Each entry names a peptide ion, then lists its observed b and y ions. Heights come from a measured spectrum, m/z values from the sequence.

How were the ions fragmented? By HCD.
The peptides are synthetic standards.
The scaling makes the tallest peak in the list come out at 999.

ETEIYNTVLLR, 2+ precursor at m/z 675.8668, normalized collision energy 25
175.119 (100) y1
231.098 (100) b2
288.203 (100) y2
360.140 (270) b3
401.287 (190) y3
439.758 (30) y7++
473.224 (100) b4
496.300 (30) y8++
500.355 (110) y4
560.822 (30) y9++
601.403 (170) y5
611.346 (20) y10++
636.288 (30) b5
715.446 (450) y6
878.509 (999) y7
991.594 (240) y8
1120.636 (160) y9

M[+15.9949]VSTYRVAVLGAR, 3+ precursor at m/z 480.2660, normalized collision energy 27
175.119 (20) y1
247.111 (50) b2
303.178 (50) y3
334.143 (10) b3
416.262 (70) y4
427.215 (10) b7++
462.734 (20) b8++
502.804 (40) y9++
515.330 (50) y5
553.327 (120) y10++
586.367 (30) y6
596.844 (999) y11++
646.378 (140) y12++
685.436 (10) y7

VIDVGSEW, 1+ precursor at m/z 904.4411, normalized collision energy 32
205.097 (140) y1
213.160 (180) b2
328.187 (999) b3
334.140 (50) y2
484.277 (50) b5
571.309 (40) b6
577.262 (50) y5
700.351 (60) b7

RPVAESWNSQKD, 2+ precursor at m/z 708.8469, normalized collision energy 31
254.161 (50) b2
262.140 (809) y2
353.230 (120) b3
390.198 (90) y3
413.714 (50) b7++
424.267 (90) b4
470.735 (160) b8++
477.230 (190) y4
514.251 (340) b9++
553.309 (310) b5
578.281 (30) b10++
591.273 (60) y5
640.341 (280) b6
642.328 (80) b11++
826.421 (410) b7
864.385 (80) y7
940.464 (649) b8
1027.496 (410) b9
1155.554 (999) b10
1260.585 (60) y11

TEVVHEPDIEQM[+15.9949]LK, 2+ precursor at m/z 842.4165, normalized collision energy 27
147.113 (50) y1
231.098 (290) b2
260.197 (50) y2
330.166 (420) b3
407.232 (60) y3
429.234 (110) b4
535.291 (80) y4
566.293 (360) b5
575.275 (30) b10++
628.303 (589) y10++
639.304 (60) b11++
664.333 (60) y5
677.837 (240) y11++
695.336 (769) b6
712.822 (110) b12++
727.371 (200) y12++
777.417 (120) y6
791.893 (20) y13++
792.389 (30) b7
892.444 (30) y7
907.416 (90) b8
989.497 (999) y8
1020.500 (60) b9
1118.540 (380) y9
1149.542 (110) b10
1255.599 (390) y10
1277.601 (50) b11
1354.667 (70) y11
1424.636 (50) b12
1537.720 (30) b13

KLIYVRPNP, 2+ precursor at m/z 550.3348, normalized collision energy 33
116.071 (211) y1
242.186 (144) b2
327.166 (78) y3
355.270 (100) b3
483.267 (89) y4
492.803 (22) b8++
518.334 (33) b4
582.336 (211) y5
745.399 (666) y6
773.503 (22) b6
858.483 (999) y7
971.567 (500) y8

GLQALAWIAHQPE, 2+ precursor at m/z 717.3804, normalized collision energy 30
148.060 (50) y1
171.113 (300) b2
245.113 (559) y2
299.171 (899) b3
370.208 (999) b4
373.172 (100) y3
483.293 (330) b5
510.231 (370) y4
554.330 (290) b6
581.268 (410) y5
694.352 (420) y6
740.409 (200) b7
853.493 (140) b8
880.431 (619) y7
951.468 (829) y8
1064.552 (310) y9
1135.589 (340) y10
1189.648 (150) b11

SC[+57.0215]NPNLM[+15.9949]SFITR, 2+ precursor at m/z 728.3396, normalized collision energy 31
175.119 (80) y1
248.070 (759) b2
276.167 (200) y2
362.113 (150) b3
389.251 (160) y3
459.166 (40) b4
536.319 (120) y4
547.787 (809) y9++
604.808 (110) y10++
623.351 (290) y5
686.293 (50) b6
770.387 (350) y6
883.471 (270) y7
997.514 (200) y8
1094.566 (999) y9
1208.609 (280) y10